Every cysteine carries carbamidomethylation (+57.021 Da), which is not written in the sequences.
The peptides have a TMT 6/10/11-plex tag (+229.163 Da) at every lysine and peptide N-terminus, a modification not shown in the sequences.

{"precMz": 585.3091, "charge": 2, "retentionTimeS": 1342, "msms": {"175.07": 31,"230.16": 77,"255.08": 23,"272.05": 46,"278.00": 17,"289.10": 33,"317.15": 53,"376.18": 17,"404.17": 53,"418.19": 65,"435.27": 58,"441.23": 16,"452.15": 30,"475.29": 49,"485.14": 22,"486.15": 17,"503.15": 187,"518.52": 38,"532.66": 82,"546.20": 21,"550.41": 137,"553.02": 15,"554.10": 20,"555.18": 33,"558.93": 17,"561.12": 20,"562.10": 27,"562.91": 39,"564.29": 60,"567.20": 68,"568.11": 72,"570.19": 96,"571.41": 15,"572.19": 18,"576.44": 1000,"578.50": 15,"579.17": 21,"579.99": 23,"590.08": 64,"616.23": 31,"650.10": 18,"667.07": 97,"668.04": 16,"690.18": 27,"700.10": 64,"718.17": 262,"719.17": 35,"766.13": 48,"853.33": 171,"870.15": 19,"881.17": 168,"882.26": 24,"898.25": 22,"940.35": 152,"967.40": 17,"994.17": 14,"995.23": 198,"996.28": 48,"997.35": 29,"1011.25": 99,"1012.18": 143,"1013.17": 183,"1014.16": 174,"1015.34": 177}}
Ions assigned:
mz,ion
175.07,y1
272.05,y2-NH3
317.15,b1
404.17,b2
452.15,y3
475.29,a3
485.14,b3-H2O
503.15,b3
576.44,p-H2O^2
579.99,y4
590.08,b4
667.07,y5
668.04,y5 M+1
690.18,a5
700.10,b5-H2O
718.17,b5
719.17,b5 M+1
766.13,y6
853.33,y7
881.17,b6
882.26,b6 M+1
995.23,b7
996.28,b7 M+1
Call: SSVSQYNR [99%]
Elemental formula: C46[13C]4H81N14[15N]O17; Calculated mass: 1168.6039 Da; Share of listed intensity explained: 55%; Bond coverage: 7 of 7; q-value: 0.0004; From protein: Dedicator of cytokinesis protein 11 (Dock11, A2AF47); Residues whose order the peaks leave open: none

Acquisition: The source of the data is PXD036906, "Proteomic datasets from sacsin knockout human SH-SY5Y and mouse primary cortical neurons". Derived from Mus musculus. Lysates acetone precipitated, reduced, alkylated, trypsin digested, TMT labelled and mixed, high pH reversed-phase fractionated into 24 concatenated fractions; nanoLC C18 on Orbitrap Fusion Lumos in SPS-MS3 mode. The digest was prepared with trypsin. The peptide ions were fragmented by CID. Fragments were measured at unit resolution, so match them within 0.5 m/z.